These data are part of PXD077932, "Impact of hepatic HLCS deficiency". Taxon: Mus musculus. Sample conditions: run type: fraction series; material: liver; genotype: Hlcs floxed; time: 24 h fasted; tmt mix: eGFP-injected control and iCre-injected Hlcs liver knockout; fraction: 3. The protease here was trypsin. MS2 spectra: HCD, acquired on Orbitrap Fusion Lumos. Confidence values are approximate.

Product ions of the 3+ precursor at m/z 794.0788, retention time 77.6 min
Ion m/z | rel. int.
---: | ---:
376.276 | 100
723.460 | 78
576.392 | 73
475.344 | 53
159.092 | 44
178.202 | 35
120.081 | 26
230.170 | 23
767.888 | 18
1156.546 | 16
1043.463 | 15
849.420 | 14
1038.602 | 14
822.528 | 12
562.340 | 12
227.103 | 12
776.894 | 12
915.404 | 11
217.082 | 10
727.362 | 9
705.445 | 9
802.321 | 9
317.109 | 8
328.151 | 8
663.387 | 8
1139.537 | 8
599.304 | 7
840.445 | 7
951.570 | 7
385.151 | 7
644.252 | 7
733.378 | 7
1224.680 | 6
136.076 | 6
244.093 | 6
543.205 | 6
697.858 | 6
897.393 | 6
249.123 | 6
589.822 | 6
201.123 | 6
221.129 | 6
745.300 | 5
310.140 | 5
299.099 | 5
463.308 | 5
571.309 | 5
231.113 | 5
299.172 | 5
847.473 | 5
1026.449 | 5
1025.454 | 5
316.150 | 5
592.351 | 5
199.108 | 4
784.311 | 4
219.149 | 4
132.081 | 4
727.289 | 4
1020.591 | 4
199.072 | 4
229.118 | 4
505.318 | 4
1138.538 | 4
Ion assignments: 376.276 [y1] | 475.344 [y2] | 576.392 [y3] | 723.460 [y4] | 822.528 [y5] | 951.570 [y6] | 1038.602 [y7] | 1224.680 [y8] | 317.109 [b4] | 543.205 [b6] | 644.252 [b7] | 745.300 [b8] | 802.321 [b9] | 915.404 [b10] | 1043.463 [b11] | 1156.546 [b12] | 705.445 [y4-H2O] | 1020.591 [y7-H2O] | 299.099 [b4-H2O] | 727.289 [b8-H2O] | 784.311 [b9-H2O] | 897.393 [b10-H2O] | 1025.454 [b11-H2O] | 1138.538 [b12-H2O] | 199.072 [int(SE-H2O)] | 199.108 [int(PE-CO)] | 201.123 [int(TV)] | 217.082 [int(SE)] | 221.129 [int(FT-CO)] | 227.103 [int(PE)] | 229.118 [int(EV)] | 231.113 [int(FT-H2O)] | 249.123 [int(FT)] | 299.172 [int(GIQ)] | 310.140 [int(PET-H2O)] | 316.150 [int(SEV)] | 328.151 [int(PET)] | 599.304 [int(PETTGI)] | 120.081 [imm F] | 159.092 [imm W] | 230.170 [tag ion] | 1026.449 [b11-H2O 13C]
Sequences that fit:
1) GGSDPETTGIQIWSEVFTVK[TMT6plex] [99%]
Precursor error: -0.6 ppm
Bonds covered: 15 of 19
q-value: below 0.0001
Residues whose order the peaks leave open: G1-D4, P5-E6